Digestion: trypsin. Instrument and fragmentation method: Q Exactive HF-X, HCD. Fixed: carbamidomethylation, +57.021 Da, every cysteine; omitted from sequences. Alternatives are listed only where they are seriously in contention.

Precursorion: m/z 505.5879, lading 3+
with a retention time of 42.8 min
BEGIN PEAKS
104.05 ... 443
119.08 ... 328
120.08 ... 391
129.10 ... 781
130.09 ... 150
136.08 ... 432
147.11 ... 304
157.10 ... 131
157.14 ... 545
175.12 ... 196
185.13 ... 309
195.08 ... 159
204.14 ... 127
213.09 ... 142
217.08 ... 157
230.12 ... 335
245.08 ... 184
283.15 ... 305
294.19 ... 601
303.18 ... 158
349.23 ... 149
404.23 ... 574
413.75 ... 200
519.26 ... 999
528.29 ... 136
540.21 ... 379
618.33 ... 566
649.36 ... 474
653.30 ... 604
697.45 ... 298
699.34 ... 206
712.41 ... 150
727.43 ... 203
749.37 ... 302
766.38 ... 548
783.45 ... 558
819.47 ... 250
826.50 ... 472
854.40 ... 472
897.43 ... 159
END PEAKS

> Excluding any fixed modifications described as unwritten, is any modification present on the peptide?
No, nothing to report.

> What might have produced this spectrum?
SEHADILMVDTAGR (0.99)

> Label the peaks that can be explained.
y1 = 175.12, y3 = 303.18, y4 = 404.23, y5 = 519.26, y6 = 618.33, y7 = 749.37, b2 = 217.08, b5 = 540.21, b6 = 653.30, b7 = 766.38, b8 = 897.43, TAG internal = 230.12, M immonium = 104.05

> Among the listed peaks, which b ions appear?
b2, b5, b6, b7 and b8.